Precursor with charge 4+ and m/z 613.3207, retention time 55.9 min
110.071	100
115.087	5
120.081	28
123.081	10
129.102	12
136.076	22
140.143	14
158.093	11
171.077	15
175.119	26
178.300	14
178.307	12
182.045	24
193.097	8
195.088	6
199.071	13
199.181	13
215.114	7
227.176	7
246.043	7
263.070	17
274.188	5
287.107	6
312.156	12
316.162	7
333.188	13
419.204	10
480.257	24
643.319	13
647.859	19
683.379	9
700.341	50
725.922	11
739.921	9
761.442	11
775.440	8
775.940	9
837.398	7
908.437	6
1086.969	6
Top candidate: DM(+15.99)LILESRIRDAIAHGYFTGR, 0.90
Elemental formula: C107H172N32O32S
Precursor mass error: +0.0 ppm
Intensity explained: 65%
Bond coverage: 8 of 20
Precursor neutral mass: 2449.254 Da
Order taken from the database: D1-M2, L3-I13, T19-G20
Peaks accounted for:
110.071	100 [imm H]
115.087	5 [?]
120.081	28 [imm F]
123.081	10 [?]
129.102	12 [?]
136.076	22 [imm Y]
140.143	14 [?]
158.093	11 [y1-NH3]
171.077	15 [?]
175.119	26 [y1]
178.300	14 [?]
178.307	12 [?]
182.045	24 [?]
193.097	8 [?]
195.088	6 [internal-HG]
199.071	13 [b2-CH4SO]
199.181	13 [internal-LI-CO]
215.114	7 [y2-NH3]
227.176	7 [internal-LI]
246.043	7 [?]
263.070	17 [b2]
274.188	5 [?]
287.107	6 [?]
312.156	12 [b3-CH4SO]
316.162	7 [y3-NH3]
333.188	13 [y3]
419.204	10 [y7++]
480.257	24 [y4]
643.319	13 [y5]
647.859	19 [?]
683.379	9 [?]
700.341	50 [y6]
725.922	11 [?]
739.921	9 [?]
761.442	11 [?]
775.440	8 [?]
775.940	9 [?]
837.398	7 [y7]
908.437	6 [y8]
1086.969	6 [?]

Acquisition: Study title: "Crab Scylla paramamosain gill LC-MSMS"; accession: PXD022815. This one is from Scylla paramamosain. For digestion, trypsin was used. Instrument used: Orbitrap Fusion Lumos. Fragmentation used: HCD.